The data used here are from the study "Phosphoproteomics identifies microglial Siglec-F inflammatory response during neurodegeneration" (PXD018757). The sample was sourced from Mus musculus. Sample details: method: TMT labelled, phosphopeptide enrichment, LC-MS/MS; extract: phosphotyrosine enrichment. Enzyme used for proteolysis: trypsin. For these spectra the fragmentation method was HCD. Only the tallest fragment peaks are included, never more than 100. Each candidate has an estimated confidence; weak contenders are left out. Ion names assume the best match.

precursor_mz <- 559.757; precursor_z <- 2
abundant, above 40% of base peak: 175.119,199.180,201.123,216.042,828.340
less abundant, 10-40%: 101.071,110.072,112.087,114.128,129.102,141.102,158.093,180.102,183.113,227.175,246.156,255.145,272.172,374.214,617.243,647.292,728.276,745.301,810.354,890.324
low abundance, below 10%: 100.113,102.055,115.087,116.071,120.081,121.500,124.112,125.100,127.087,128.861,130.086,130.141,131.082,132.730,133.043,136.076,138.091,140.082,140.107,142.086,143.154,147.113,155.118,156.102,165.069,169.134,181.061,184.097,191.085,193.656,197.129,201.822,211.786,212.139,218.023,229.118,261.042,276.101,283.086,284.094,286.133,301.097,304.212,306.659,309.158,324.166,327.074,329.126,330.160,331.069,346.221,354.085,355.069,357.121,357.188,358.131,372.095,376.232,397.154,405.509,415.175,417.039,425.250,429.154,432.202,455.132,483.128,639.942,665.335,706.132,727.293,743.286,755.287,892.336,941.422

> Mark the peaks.
* 101.071 = immonium Q
* 112.087 = immonium R-NH3
* 136.076 = immonium Y
* 158.093 = y1-NH3
* 175.119 = y1
* 199.180 = a2
* 216.042 = immonium Y(ph)
* 227.175 = b2
* 246.156 = y2
* 357.188 = y3-NH3
* 374.214 = b3
* 617.243 = y4
* 727.293 = b5-H2O
* 728.276 = b5-NH3
* 745.301 = b5
* 828.340 = y6-CH4SO
* 892.336 = y6
* 941.422 = y7-CH4SO

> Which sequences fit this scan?
ILM[+15.9949]QY[+79.9663]QAR 99%

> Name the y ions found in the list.
y1, y2, y4 and y6.